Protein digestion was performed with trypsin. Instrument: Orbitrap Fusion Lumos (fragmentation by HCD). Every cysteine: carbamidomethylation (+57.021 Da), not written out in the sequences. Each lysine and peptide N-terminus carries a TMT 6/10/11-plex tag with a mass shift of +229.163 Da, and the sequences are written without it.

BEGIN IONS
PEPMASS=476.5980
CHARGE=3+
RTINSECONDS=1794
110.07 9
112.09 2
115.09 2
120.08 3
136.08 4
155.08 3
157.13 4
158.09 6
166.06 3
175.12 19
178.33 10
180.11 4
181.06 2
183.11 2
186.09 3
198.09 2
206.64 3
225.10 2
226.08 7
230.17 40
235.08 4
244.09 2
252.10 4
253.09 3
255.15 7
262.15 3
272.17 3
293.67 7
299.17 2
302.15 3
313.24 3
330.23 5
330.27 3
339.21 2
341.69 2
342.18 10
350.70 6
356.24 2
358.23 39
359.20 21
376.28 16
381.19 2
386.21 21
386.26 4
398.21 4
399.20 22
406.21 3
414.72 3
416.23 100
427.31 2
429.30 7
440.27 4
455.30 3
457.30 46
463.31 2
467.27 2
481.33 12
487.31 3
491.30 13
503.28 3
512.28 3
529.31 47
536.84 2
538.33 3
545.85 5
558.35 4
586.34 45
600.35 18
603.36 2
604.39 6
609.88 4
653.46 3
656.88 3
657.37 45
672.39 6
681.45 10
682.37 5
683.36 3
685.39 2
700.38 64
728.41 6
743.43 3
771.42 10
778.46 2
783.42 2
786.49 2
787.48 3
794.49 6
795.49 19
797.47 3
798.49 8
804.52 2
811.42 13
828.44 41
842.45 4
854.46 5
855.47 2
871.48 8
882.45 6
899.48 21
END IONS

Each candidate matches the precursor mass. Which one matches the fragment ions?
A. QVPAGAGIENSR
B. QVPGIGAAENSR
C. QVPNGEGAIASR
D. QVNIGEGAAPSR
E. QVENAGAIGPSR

Option E, QVENAGAIGPSR. Matched b and y ion counts: 4 for A, 4 for B, 5 for C, 6 for D and 16 for E.

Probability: 99%
Ion assignments: imm R-NH3 (112.09); int GP (155.08); y(1)-NH3 (158.09); y(1) (175.12); y(3)++ (180.11); int NA (186.09); int EN-H2O (226.08); intact tag (230.17); int EN (244.09); y(2) (262.15); int GAIG (299.17); a(1) (330.23); y(3)-NH3 (342.18); b(1) (358.23); y(3) (359.20); y(4)-H2O (398.21); y(4)-NH3 (399.20); y(4) (416.23); a(2) (429.30); b(2)-NH3 (440.27); b(2) (457.30); y(5)-NH3 (512.28); y(5) (529.31); a(3) (558.35); b(3) (586.34); y(7) (657.37); a(4) (672.39); b(4)-H2O (682.37); b(4)-NH3 (683.36); b(4) (700.38); y(8) (728.41); a(5) (743.43); b(5) (771.42); b(6)-NH3 (811.42); b(6) (828.44); y(9) (842.45); a(7) (871.48); b(7)-NH3 (882.45); b(7) (899.48)